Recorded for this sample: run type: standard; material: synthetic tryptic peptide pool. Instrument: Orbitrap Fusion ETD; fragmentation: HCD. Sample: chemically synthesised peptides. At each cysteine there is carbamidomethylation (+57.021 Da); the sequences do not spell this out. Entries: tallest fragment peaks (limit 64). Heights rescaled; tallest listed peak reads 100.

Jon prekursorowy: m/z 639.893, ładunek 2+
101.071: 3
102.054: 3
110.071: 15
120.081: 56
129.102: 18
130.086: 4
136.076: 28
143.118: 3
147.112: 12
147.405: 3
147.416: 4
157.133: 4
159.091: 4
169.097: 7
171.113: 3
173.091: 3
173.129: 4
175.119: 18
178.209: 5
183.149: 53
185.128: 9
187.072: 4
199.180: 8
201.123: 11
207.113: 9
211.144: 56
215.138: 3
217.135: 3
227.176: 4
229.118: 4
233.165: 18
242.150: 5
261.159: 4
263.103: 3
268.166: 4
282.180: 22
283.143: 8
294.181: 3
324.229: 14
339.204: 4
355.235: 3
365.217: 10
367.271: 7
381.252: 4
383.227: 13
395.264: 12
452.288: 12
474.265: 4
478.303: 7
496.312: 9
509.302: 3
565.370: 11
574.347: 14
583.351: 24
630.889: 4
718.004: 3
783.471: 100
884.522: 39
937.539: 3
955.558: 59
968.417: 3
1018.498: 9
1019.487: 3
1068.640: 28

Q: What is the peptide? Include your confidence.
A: LPIATPLVAVER
Confidence: 0.99
Competing matches: none found

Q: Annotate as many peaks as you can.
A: y1 at 175.119 | y4 at 474.265 | y7 at 783.471 | y8 at 884.522 | y9 at 955.558 | y10 at 1068.640 | y11(2+) at 583.351 | b2 at 211.144 | b3 at 324.229 | b4 at 395.264 | b5 at 496.312 | y9-H2O at 937.539 | y11-H2O(2+) at 574.347 | b5-H2O at 478.303 | a2 at 183.149 | a4 at 367.271 | prec-H2O(2+) at 630.889 | int(VA-CO) at 143.118 | int(IA-CO) at 157.133 | int(VA) at 171.113 | int(AT) at 173.091 | int(IA) at 185.128 | int(VE-CO) at 201.123 | int(VE) at 229.118 | int(PIA) at 282.180 | int(PLVA) at 381.252 | int(PIAT) at 383.227 | E immonium at 102.054

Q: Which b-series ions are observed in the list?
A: b2, b3, b4 and b5.